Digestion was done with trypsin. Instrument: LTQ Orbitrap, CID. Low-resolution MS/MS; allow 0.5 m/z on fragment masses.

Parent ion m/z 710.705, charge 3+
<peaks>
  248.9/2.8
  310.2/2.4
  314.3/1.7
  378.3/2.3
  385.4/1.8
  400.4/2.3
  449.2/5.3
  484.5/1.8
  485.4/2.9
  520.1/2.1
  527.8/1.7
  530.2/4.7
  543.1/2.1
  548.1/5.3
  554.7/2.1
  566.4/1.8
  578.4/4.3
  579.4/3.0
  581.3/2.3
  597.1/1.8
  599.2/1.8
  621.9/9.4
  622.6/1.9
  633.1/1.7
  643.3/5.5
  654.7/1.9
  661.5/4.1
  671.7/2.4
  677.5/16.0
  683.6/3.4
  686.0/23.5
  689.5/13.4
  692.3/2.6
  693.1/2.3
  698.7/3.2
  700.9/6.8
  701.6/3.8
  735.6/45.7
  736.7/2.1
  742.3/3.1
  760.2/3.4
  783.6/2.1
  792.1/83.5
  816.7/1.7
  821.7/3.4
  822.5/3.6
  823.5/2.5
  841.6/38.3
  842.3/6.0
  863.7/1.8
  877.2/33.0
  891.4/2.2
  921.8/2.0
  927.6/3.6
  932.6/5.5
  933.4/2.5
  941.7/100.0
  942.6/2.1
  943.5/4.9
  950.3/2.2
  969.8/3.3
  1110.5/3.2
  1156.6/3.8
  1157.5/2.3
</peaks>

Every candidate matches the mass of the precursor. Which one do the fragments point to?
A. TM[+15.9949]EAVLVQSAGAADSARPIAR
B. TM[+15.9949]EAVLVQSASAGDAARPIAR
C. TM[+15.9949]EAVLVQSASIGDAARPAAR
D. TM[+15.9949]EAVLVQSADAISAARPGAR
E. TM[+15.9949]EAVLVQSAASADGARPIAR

Selected: D, TM[+15.9949]EAVLVQSADAISAARPGAR. Matched ions (b and y): 18 for A, 17 for B, 16 for C, 21 for D and 17 for E.

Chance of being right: 0.99
Explained peaks:
  400.4 y4
  485.4 y10^2+
  578.4 y12^2+
  621.9 y13^2+
  686.0 y14^2+
  735.6 y15^2+
  792.1 y16^2+
  841.6 y17^2+
  877.2 y18^2+
  941.7 y19^2+
  378.3 b3
  449.2 b4
  548.1 b5
  661.5 b6
  760.2 b7
  581.3 b11^2+
  530.2 b5-18
  643.3 b6-18
  742.3 b7-18